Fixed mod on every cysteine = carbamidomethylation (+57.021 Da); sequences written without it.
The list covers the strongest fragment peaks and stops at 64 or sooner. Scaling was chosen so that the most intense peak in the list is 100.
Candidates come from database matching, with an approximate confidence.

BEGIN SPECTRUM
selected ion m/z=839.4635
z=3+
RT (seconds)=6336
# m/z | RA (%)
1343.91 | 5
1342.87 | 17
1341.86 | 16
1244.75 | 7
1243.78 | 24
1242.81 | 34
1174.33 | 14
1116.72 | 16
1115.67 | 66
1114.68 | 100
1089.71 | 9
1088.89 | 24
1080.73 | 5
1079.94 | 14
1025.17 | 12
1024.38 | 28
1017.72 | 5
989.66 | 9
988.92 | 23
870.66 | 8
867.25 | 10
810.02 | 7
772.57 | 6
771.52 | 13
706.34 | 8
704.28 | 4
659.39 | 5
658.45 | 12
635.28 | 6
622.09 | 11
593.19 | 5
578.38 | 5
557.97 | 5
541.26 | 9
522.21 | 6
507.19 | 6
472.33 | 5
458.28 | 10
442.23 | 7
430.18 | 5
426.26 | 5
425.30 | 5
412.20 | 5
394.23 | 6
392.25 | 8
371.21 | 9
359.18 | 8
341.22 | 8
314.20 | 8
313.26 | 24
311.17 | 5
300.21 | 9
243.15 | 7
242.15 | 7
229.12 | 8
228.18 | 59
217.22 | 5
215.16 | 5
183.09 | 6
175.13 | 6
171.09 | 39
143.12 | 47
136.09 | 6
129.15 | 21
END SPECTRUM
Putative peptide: VAGLEAGADDYLVKPFVLAELVAR
Est. probability: 99%
Mods: none
Calculated monoisotopic mass: 2515.3686 Da
Share of listed intensity explained: 67%
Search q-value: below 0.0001
Organism: Mycolicibacterium smegmatis
Neutral mass: 2515.369 Da
Peak annotations:
- immonium Y, 136.09
- a(2), 143.12
- b(2), 171.09
- y(1), 175.13
- b(3), 228.18
- a(4), 313.26
- b(4), 341.22
- y(4), 458.28
- b(6), 541.26
- y(10)++, 557.97
- y(15)+++, 578.38
- y(11)++, 622.09
- y(6), 658.45
- y(6) M+1, 659.39
- y(7), 771.52
- y(7) M+1, 772.57
- y(15)++, 867.25
- y(8), 870.66
- y(18)++, 988.92
- y(9), 1017.72
- y(19)++, 1024.38
- y(20)++, 1088.89
- y(10), 1114.68
- y(10) M+1, 1115.67
- y(11), 1242.81
- y(11) M+1, 1243.78
- y(12), 1341.86

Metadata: Material from Mycolicibacterium smegmatis was analysed. Sample conditions: material: whole cells; medium: Middlebrook 7H9; time: mid-exponential phase (OD600 0.8); genotype: wild type. Protein digestion was performed with trypsin. Spectrometer: Orbitrap Fusion. The fragment scans are low resolution (about ±0.5 m/z).